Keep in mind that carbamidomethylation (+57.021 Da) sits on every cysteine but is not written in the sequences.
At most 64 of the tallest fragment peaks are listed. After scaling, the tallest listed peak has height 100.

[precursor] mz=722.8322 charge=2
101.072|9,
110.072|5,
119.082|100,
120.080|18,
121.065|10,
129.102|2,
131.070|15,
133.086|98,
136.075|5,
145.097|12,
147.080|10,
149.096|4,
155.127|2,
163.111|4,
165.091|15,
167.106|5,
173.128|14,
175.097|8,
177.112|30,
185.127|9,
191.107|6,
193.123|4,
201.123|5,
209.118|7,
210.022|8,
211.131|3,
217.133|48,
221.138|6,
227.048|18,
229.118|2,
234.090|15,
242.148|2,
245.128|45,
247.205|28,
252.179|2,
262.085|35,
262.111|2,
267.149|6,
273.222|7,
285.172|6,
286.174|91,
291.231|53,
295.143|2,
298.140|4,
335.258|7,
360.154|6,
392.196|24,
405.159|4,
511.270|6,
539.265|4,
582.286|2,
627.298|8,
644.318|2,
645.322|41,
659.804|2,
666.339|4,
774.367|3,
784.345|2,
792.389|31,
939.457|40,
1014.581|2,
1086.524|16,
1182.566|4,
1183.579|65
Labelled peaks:
185.127 → y(1)
286.174 → y(2)
645.322 → y(5)
792.389 → y(6)
939.457 → y(7)
1086.524 → y(8)
1183.579 → y(9)
262.085 → b(2)
234.090 → a(2)
360.154 → PFD internal
392.196 → PFF internal
405.159 → CPF internal
539.265 → PFFF internal
120.080 → imm(F)
Best candidate: TCPFFFPFDTR[+10.0083] [99%]
Mods: a heavy SILAC label on R11
Chemical formula: C63[13C]6H91N11[15N]4O17S
Theoretical neutral mass: 1443.6521 Da
Error: -1.5 ppm
Explained intensity: 38%
Backbone bonds with an ion: 7 of 10
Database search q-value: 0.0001
Protein: E3 ubiquitin-protein ligase TRIP12 (TRIP12, Q14669)
Protein positions: 1537-1547
Protein's organism: Homo sapiens
Residues the ladder does not order: T1-C2, P7-D9

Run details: Derived from Homo sapiens. Recorded for this sample: strain: HEK293T; material: nuclear extract pull-down; extract: mononucleosome pull-down, in-gel digest; bait: H2AK119ub1 mononucleosome and unmodified H2A mononucleosome mixed. The digesting enzyme was trypsin. Run on Q Exactive, fragmented with HCD.